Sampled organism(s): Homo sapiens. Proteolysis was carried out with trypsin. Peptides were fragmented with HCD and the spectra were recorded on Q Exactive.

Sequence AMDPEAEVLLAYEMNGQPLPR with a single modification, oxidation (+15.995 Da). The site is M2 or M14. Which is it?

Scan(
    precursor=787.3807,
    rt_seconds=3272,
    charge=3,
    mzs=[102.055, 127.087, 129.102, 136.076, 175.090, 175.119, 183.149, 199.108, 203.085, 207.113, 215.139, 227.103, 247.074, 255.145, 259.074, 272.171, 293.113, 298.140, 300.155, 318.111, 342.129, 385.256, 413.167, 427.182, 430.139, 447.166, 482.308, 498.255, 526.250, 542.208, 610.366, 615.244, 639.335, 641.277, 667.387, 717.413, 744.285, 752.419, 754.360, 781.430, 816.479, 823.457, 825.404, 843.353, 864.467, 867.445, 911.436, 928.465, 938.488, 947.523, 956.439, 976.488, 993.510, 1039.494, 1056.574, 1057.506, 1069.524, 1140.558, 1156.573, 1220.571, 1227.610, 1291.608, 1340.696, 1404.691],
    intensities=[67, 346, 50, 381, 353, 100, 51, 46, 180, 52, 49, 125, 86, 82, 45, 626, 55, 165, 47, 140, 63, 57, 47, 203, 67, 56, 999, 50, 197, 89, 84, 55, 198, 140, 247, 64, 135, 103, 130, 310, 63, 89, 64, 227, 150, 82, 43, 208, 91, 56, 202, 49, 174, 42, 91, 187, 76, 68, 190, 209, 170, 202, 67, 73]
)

The answer is M14, corresponding to AMDPEAEVLLAYEM(ox)NGQPLPR. Looking at b8 at 843.353, y8 at 928.465 and y10 at 1220.571, the match is with M14, not with M2.

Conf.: 0.99
Fragment ions: 102.06 = imm E; 136.08 = imm Y; 175.09 = a2; 175.12 = y1; 199.11 = internal PE-CO; 203.09 = b2; 227.10 = internal PE; 247.07 = internal MD; 255.15 = y2-NH3; 272.17 = y2; 293.11 = internal YE; 298.14 = internal PEA; 300.16 = internal AEV; 318.11 = b3; 342.13 = internal DPE; 385.26 = y3; 413.17 = internal DPEA; 427.18 = internal PEAE; 447.17 = internal M(ox)NGQ; 482.31 = y4; 526.25 = internal PEAEV; 610.37 = y5; 615.24 = b6; 639.34 = internal PEAEVL; 667.39 = y6; 744.29 = b7; 781.43 = y7; 843.35 = b8; 864.47 = y8-CH4SO; 911.44 = y8-NH3; 928.47 = y8; 956.44 = b9; 993.51 = y9-CH4SO; 1039.49 = y9-H2O; 1057.51 = y9; 1069.52 = b10; 1140.56 = b11; 1156.57 = y10-CH4SO; 1220.57 = y10; 1227.61 = y11-CH4SO; 1291.61 = y11; 1340.70 = y12-CH4SO; 1404.69 = y12